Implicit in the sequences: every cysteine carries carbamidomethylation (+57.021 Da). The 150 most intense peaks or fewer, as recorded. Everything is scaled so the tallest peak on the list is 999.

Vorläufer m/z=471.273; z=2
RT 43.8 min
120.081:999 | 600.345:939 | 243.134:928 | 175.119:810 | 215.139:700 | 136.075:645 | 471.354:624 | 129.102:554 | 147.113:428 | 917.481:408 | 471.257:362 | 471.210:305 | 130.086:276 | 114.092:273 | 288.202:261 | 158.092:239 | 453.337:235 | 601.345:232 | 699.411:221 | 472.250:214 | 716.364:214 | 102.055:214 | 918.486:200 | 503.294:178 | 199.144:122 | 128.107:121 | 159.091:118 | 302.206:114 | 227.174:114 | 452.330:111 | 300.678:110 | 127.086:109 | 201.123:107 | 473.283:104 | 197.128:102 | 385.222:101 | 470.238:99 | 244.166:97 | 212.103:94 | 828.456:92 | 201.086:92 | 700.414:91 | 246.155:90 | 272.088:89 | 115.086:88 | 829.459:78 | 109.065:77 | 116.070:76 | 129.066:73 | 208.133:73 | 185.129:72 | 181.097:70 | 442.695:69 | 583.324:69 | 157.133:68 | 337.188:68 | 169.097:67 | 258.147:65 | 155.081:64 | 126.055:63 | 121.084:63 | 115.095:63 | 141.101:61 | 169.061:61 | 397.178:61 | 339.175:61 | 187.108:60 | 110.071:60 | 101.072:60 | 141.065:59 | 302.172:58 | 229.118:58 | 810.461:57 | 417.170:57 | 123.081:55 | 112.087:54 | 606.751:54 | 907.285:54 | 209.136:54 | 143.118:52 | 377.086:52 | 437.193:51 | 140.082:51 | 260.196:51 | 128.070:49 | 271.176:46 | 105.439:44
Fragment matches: imm E (102.055) | imm R-NH3 (112.087) | y1-NH3 (158.092) | y1 (175.119) | a2 (215.139) | b2 (243.134) | y5(2+) (300.678) | y4 (503.294) | y5-NH3 (583.324) | y5 (600.345) | y5 isotope (601.345) | y6 (699.411) | y6 isotope (700.414) | y7 (828.456) | y7 isotope (829.459)
Proposed sequence: IEVPNLTR
Match confidence: 95%
Monoisotopic mass: 940.5342 Da; Bonds covered: 5 of 7; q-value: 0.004; Precursor neutral mass: 940.531 Da

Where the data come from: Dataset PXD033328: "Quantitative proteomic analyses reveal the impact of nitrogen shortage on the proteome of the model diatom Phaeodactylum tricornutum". The specimen is from Phaeodactylum tricornutum. Sample conditions: strain: Pt1 CCMP2561; material: cells; time: 7 days. For digestion, trypsin was used. The peptide ions were fragmented by HCD; the mass spectrometer was Q Exactive HF.